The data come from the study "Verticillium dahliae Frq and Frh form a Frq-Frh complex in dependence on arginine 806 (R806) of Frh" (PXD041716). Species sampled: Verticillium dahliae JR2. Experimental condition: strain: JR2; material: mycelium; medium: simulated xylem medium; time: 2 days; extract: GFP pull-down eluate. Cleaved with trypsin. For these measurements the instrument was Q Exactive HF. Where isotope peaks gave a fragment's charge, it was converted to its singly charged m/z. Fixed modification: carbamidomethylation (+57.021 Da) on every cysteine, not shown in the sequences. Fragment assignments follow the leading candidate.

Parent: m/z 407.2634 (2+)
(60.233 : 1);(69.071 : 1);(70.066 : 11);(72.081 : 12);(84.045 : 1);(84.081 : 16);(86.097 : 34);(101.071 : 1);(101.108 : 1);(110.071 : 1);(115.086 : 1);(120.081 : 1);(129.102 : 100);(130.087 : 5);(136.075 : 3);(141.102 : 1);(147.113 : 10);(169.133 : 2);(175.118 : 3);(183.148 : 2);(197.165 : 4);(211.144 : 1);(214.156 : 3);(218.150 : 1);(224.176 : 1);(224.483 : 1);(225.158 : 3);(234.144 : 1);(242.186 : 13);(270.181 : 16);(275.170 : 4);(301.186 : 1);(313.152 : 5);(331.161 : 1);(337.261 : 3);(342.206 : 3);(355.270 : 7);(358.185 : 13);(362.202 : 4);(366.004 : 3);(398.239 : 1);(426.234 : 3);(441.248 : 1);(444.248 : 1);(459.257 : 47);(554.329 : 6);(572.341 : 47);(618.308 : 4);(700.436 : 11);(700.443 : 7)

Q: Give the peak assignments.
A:
70.066  immonium P
84.081  immonium K-17
86.097  immonium L/I
101.108  immonium K
129.102  y(1)-18
130.087  y(1)-17
147.113  y(1)
183.148  int(LP-28)
211.144  int(LP)
218.150  y(2)
224.176  b(2)-18
225.158  b(2)-17
242.186  b(2)
270.181  b(5)^2
275.170  y(3)
313.152  int(PSGA)
337.261  b(3)-18
342.206  y(7)-17^2
355.270  b(3)
362.202  y(4)
441.248  y(5)-18
459.257  y(5)
554.329  y(6)-18
572.341  y(6)
700.436  y(7)

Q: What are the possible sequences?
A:
1) IKLPSGAK, 99%

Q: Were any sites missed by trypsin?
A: Yes; the enzyme missed 1, after K2.

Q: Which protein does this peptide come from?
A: Uncharacterized protein (BJF96_g1624, A0A444RZD8), residues 148 to 155.